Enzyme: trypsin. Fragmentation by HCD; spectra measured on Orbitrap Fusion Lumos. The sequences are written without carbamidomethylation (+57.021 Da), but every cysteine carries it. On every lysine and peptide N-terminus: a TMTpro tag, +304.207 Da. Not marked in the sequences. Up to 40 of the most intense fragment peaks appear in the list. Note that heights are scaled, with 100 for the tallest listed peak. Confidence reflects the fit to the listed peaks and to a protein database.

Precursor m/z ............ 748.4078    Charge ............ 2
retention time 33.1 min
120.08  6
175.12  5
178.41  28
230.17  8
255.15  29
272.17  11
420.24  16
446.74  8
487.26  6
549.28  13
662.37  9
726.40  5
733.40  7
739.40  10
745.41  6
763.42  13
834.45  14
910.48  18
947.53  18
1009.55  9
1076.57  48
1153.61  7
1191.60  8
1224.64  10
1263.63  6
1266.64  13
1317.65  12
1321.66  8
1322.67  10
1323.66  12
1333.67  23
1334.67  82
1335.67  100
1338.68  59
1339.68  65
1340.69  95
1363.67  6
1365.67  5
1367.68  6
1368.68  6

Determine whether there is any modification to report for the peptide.
Modifications to report: none.

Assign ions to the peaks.
y1 = 175.12; y2 = 272.17; y5 = 487.26; y7 = 733.40; y8 = 834.45; y9 = 947.53; y10 = 1076.57; b1 = 420.24; b2 = 549.28; b3 = 662.37; b4 = 763.42; b5 = 910.48; b6 = 1009.55; b8 = 1153.61; b9 = 1224.64; y2-17 = 255.15; b4-18 = 745.41; precursor-18^2 = 739.40; immonium F = 120.08

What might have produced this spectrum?
DEITFVSGAPR - very strong